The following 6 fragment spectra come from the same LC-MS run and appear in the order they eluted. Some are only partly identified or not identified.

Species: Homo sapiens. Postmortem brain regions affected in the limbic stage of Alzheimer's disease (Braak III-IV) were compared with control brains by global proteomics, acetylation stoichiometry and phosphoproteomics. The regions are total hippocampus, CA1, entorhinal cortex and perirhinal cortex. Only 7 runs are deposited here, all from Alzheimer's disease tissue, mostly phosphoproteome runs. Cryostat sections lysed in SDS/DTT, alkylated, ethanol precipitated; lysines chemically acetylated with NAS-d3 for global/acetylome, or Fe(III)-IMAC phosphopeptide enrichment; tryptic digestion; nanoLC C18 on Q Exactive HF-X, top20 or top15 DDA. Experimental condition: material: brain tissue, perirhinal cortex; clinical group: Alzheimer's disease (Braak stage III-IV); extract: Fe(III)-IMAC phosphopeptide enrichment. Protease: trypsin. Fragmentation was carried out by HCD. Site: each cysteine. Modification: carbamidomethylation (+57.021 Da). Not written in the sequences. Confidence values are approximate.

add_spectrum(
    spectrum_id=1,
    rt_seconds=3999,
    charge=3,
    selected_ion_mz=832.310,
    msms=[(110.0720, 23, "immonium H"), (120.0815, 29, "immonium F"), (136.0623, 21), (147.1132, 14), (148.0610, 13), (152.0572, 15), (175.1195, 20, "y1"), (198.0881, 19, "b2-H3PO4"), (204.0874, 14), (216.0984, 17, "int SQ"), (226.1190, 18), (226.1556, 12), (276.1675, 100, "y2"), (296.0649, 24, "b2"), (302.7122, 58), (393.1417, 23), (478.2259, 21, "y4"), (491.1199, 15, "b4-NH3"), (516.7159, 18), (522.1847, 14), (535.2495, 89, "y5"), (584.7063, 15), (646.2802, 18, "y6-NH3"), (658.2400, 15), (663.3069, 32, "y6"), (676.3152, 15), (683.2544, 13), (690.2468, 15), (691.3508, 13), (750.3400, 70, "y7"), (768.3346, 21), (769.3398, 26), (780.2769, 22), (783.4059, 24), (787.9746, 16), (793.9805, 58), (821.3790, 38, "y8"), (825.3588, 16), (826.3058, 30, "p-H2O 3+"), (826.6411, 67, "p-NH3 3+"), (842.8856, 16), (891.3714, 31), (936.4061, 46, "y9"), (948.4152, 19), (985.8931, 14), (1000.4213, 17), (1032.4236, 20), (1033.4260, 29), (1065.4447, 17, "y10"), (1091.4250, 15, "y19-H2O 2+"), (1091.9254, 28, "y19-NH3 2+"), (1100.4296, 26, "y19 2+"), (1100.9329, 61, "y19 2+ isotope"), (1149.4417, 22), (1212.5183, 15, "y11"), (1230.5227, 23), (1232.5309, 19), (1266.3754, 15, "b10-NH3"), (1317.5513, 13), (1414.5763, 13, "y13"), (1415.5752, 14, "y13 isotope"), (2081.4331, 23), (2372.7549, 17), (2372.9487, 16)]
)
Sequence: QS(+79.97)PDEFCHSDFEDASQGSDTR [0.98]
Modifications: phosphorylation on S2
From protein: BTB/POZ domain-containing protein KCTD16 (KCTD16, Q68DU8)

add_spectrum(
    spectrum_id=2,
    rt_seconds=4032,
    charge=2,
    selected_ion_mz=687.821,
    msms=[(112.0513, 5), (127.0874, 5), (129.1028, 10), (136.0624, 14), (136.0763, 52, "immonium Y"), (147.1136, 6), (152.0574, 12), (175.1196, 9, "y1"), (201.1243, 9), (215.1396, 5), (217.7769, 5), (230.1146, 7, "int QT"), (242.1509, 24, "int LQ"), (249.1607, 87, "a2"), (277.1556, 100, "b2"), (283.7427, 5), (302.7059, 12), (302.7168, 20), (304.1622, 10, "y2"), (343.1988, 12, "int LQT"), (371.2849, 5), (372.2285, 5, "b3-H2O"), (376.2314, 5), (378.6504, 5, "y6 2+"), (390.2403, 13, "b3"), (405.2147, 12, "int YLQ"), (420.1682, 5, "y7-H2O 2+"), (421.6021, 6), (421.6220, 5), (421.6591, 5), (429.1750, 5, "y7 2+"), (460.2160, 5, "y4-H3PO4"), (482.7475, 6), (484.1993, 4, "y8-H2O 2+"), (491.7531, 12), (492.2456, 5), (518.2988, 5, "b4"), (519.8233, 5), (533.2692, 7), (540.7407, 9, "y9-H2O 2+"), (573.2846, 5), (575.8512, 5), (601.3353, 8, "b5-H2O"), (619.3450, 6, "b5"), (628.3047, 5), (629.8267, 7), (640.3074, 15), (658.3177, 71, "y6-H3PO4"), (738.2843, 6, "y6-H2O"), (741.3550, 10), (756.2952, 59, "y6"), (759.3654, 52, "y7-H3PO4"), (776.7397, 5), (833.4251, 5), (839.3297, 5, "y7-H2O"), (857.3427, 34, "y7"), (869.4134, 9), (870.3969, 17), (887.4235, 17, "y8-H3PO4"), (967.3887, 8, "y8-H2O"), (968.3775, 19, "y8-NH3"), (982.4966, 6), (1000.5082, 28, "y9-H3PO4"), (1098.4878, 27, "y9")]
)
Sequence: LYLQTPTSS(+79.97)ER [0.50] / LYLQTPTS(+79.97)SER [0.45]
Too few site-determining ions to place the modification firmly.
From protein: Ankyrin-2 (ANK2, Q01484)

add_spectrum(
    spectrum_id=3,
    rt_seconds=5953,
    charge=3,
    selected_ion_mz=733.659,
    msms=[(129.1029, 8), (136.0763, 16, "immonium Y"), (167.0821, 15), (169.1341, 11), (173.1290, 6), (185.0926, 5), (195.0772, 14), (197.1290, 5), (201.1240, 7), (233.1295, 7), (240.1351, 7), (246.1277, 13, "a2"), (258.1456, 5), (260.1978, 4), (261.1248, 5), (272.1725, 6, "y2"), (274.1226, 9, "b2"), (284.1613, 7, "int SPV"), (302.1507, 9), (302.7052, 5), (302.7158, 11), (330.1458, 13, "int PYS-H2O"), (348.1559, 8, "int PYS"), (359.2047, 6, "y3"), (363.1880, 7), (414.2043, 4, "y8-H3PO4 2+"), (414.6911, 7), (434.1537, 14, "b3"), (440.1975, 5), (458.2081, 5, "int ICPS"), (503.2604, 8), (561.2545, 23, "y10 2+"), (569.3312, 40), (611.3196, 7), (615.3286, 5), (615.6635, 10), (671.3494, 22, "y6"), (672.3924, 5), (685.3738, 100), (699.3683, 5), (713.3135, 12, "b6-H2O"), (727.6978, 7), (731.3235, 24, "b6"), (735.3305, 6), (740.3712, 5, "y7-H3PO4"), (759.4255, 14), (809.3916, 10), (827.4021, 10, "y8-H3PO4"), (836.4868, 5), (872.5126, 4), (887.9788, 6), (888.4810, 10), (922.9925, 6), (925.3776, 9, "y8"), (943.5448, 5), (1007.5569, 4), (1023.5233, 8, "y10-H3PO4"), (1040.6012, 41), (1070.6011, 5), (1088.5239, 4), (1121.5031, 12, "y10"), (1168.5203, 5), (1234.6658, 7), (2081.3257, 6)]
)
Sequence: CICPSLPYSPVSS(+79.97)PQSSPR [0.95]
Modifications: phosphorylation on S13
From protein: Calcium/calmodulin-dependent protein kinase kinase 2 (CAMKK2, Q96RR4)

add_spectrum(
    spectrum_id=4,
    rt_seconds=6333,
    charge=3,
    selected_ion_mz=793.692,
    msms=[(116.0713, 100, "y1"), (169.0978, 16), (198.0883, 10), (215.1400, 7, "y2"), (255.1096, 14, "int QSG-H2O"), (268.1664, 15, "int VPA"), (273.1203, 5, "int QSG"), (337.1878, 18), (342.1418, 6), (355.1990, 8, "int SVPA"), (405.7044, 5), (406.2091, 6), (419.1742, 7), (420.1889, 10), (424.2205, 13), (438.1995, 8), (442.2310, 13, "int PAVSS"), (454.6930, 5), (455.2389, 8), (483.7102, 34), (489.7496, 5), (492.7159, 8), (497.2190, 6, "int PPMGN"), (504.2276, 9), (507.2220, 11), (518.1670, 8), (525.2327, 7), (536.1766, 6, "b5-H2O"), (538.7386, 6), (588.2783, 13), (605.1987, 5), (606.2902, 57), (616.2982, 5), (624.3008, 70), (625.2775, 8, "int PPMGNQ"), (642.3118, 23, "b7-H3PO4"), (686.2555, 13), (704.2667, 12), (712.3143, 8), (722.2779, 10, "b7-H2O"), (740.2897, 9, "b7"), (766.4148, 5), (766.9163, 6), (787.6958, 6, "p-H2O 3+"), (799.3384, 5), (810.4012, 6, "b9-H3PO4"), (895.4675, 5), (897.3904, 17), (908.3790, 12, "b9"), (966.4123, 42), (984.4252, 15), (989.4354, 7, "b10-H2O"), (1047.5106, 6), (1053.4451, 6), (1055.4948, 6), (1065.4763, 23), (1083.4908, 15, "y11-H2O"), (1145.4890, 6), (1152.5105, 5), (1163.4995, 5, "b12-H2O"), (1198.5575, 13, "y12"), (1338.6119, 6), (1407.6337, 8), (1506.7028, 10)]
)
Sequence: SS(+79.97)PTTSVPAVSSPPMGNQSGQSVP [0.40] / SSPTT(+79.97)SVPAVSSPPMGNQSGQSVP [0.05] / SSPT(+79.97)TSVPAVSSPPMGNQSGQSVP [0.05] / S(+79.97)SPTTSVPAVSSPPMGNQSGQSVP [0.05] / anything else [0.45]
Too few site-determining ions to place the modification firmly.

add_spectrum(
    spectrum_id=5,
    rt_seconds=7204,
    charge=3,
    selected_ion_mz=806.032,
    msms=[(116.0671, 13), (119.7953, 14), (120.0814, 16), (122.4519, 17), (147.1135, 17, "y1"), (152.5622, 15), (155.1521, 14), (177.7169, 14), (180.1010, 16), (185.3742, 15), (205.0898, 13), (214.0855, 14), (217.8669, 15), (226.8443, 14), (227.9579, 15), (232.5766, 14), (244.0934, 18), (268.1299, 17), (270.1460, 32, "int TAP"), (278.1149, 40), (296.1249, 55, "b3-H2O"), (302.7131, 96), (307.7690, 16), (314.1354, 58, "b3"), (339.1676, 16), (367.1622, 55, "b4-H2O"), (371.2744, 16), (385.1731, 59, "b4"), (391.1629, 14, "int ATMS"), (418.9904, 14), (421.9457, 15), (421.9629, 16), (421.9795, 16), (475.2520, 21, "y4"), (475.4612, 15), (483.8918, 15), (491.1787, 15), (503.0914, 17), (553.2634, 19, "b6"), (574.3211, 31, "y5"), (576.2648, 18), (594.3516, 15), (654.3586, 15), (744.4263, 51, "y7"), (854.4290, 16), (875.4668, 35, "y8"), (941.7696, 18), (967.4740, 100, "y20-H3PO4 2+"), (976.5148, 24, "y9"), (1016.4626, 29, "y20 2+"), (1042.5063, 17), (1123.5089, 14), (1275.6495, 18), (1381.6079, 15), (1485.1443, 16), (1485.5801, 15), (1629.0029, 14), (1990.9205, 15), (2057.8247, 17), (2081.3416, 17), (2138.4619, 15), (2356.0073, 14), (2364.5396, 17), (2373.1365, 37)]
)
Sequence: (-17.03)-QTTAPATMSTAAS(+79.97)GTTMGLVEQAK [0.40] / (-17.03)-QTTAPATMS(+79.97)TAASGTTMGLVEQAK [0.15] / (-17.03)-QTTAPATMSTAASGT(+79.97)TMGLVEQAK [0.10] / (-17.03)-QTTAPATMST(+79.97)AASGTTMGLVEQAK [0.10] / anything else [0.25]
Too few site-determining ions to place the modification firmly.

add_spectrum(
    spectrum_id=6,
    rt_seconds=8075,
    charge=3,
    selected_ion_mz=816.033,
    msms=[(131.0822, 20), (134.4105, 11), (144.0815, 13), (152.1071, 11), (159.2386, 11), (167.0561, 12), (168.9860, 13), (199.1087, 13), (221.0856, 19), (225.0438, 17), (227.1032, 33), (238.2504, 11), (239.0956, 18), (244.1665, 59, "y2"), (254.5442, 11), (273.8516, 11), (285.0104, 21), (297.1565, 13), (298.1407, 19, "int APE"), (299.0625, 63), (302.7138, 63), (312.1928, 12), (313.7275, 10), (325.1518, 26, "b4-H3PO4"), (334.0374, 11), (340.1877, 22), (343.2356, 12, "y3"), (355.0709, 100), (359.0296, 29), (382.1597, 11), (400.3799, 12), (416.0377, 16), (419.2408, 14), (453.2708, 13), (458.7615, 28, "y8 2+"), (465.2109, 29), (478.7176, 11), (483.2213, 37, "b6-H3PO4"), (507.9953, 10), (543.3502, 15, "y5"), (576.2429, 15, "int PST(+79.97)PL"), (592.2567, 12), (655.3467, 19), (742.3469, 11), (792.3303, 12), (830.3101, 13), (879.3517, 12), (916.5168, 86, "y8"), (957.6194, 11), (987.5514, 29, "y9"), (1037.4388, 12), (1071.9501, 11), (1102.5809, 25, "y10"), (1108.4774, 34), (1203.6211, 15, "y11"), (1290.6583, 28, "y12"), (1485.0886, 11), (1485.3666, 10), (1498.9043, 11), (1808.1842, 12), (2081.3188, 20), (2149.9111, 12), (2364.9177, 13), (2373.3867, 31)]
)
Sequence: S(+79.97)APSSAPST(+79.97)PLSTDAPEFLSVPK [0.25] / SAPSS(+79.97)APST(+79.97)PLSTDAPEFLSVPK [0.15] / S(+79.97)APSSAPS(+79.97)TPLSTDAPEFLSVPK [0.15] / SAPS(+79.97)SAPST(+79.97)PLSTDAPEFLSVPK [0.15] / anything else [0.30]
Too few site-determining ions to place the modification firmly.